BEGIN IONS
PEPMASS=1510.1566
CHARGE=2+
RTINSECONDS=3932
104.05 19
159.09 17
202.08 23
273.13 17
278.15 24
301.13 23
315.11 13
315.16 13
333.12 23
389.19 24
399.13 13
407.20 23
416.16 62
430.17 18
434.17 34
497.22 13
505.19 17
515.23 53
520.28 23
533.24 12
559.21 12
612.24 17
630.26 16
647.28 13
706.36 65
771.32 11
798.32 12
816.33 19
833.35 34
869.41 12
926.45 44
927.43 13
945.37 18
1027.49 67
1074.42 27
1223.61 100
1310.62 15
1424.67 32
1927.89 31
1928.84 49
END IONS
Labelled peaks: 278.15 is y2 +MK; 407.20 is y3 +E; 520.28 is y4 +L; 706.36 is y5 +W; 869.41 is y6 +Y; 926.45 is y7 +G; 1027.49 is y8 +T; 1223.61 is y10 +PV; 1424.67 is y13 +GGS; 1928.84 is y17; 202.08 is b2 +NS; 333.12 is b3 +M; 434.17 is b4 +T; 533.24 is b5 +V; 647.28 is b6 +N; 833.35 is b7 +W; 389.19 is y3-H2O; 315.11 is b3-H2O; 416.16 is b4-H2O; 515.23 is b5-H2O; 630.26 is b6-NH3; 816.33 is b7-NH3; 945.37 is b8-NH3; 1074.42 is b9-NH3; 273.13 is internal-NW-CO; 301.13 is internal-NW; 315.16 is internal-TVN; 430.17 is internal-NWE; 505.19 is internal-PEYD; 559.21 is internal-NWEE; 104.05 is imm M; 159.09 is imm W
Peptide call: NSMTVNWEEPEYDGGSPVTGYWLEMK
P(correct): 0.99
Theoretical neutral mass: 3018.3052 Da
Precursor mass error: -2.2 ppm
Explained intensity: 88%
Cleavages seen: 16 of 25
Source protein: Titin (Ttn, A2ASS6)
Location: 18120-18145
Species: Mus musculus
Residues whose order the peaks leave open: N1-S2, P10-D13, G14-S16, P17-V18, M25-K26

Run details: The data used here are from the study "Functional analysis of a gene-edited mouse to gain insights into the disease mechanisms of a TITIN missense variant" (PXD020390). The sample analysed here came from Mus musculus. Conditions of this sample: material: heart. The digesting enzyme was trypsin. The instrument was Q Exactive.